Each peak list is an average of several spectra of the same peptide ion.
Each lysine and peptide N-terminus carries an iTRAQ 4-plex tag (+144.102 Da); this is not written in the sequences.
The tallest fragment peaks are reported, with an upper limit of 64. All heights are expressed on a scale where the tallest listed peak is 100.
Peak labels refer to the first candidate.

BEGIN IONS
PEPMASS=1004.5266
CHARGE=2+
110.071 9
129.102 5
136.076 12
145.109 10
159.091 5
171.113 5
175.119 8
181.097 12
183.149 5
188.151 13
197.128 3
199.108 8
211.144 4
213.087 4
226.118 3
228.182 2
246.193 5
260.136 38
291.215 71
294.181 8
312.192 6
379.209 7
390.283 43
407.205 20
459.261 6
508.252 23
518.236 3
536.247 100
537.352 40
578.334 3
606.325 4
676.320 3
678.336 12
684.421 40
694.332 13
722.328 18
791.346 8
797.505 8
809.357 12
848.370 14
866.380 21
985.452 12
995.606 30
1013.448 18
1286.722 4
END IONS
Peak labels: 145.11 = intact tag, 159.09 = imm. W, 171.11 = internal-PT-CO, 181.10 = internal-PT-H2O, 199.11 = internal-PT, 260.14 = b1, 291.22 = y1, 294.18 = internal-PTI-H2O, 312.19 = internal-PTI, 379.21 = a2, 390.28 = y2, 407.21 = b2, 459.26 = internal-FPTI, 508.25 = a3, 518.24 = b3-H2O, 536.25 = b3, 537.35 = y3, 606.33 = internal-PTIFF, 684.42 = y4, 694.33 = a4, 722.33 = b4, 791.35 = b5-H2O, 797.51 = y5, 809.36 = b5, 848.37 = b6-H2O, 866.38 = b6, 985.45 = a7, 995.61 = y7, 1013.45 = b7, 1286.72 = y10
Sequences that fit:
1. DFEWSGFPTIFFVK - confident, 99%
Mods: only the fixed ones | Bonds covered: 12 of 13 | Residues whose order the peaks leave open: P8-T9

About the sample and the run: Material from Plasmodium falciparum was analysed. Precursor fragmentation: HCD.